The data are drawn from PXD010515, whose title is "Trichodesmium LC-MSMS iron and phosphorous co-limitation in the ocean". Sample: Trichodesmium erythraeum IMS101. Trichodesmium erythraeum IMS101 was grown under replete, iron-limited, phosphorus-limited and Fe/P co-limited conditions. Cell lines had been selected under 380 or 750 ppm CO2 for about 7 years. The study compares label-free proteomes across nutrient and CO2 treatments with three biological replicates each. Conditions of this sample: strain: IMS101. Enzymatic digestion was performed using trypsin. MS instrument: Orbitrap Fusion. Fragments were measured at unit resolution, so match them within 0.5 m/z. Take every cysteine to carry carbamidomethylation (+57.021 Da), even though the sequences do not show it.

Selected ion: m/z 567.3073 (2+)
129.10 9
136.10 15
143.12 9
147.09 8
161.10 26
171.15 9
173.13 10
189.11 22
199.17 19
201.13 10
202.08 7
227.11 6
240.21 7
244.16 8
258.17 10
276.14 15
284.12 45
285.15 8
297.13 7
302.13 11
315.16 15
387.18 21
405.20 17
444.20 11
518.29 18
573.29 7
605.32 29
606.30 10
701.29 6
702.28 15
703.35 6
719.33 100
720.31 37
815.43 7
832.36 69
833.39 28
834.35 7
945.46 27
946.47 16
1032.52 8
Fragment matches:
129.10,y1-H2O
147.09,y1
161.10,a2
171.15,b2-H2O
189.11,b2
258.17,y2-H2O
276.14,y2
284.12,b3-H2O
302.13,b3
387.18,y3-H2O or a4
405.20,y3
518.29,y4
605.32,y5
606.30,y5 iso1
701.29,y6-H2O
702.28,y6-NH3
703.35,y6-NH3 iso1
719.33,y6
720.31,y6 iso1
815.43,y7-NH3
832.36,y7
833.39,y7 iso1
945.46,y8
946.47,y8 iso1
1032.52,y9
Hits:
1. TSLINSLEEK - very strong, 99%
Modified residues: none; Calculated monoisotopic mass: 1132.5976 Da; Matched intensity: 80%; Bond coverage: 9 of 9; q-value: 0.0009; Species: Trichodesmium erythraeum; Termini: one end was not made by the enzyme